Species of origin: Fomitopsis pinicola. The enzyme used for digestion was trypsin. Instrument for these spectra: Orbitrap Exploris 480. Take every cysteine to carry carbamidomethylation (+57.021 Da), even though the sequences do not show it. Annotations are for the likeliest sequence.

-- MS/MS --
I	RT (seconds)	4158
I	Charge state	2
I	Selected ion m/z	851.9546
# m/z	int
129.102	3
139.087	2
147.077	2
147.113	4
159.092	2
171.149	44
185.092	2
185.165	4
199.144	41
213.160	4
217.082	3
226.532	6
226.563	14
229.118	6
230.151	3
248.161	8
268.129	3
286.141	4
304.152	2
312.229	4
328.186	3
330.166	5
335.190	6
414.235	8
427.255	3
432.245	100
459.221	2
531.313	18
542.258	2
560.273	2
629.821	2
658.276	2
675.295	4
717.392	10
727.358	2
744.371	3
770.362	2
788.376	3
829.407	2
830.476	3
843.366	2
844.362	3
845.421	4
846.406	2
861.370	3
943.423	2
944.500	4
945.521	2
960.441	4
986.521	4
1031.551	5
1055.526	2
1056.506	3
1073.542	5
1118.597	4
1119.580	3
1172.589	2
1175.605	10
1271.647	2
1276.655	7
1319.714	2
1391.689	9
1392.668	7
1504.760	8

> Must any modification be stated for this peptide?
Modifications to report: none.

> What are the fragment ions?
- y1, 147.113
- y2, 248.161
- y3, 335.190
- y4, 432.245
- y5, 531.313
- y6, 717.392
- y7, 830.476
- y9, 1031.551
- y11, 1175.605
- y12, 1276.655
- y13, 1391.689
- y14, 1504.760
- b2, 199.144
- b3, 312.229
- b4, 427.255
- b10, 986.521
- b11, 1172.589
- y1-H2O, 129.102
- y2-H2O, 230.151
- y4-H2O, 414.235
- y12-H2O^2, 629.821
- y14-NH3^2, 744.371
- a2, 171.149
- internal PS, 185.092
- internal VL-CO, 185.165
- internal VL, 213.160
- internal DT, 217.082
- internal LD, 229.118
- internal PST-H2O, 268.129
- internal PST, 286.141
- internal VLD, 328.186
- internal LDT, 330.166
- immonium W, 159.092

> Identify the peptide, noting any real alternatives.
{"VVLDTGSSNLWVPSTK": 0.99}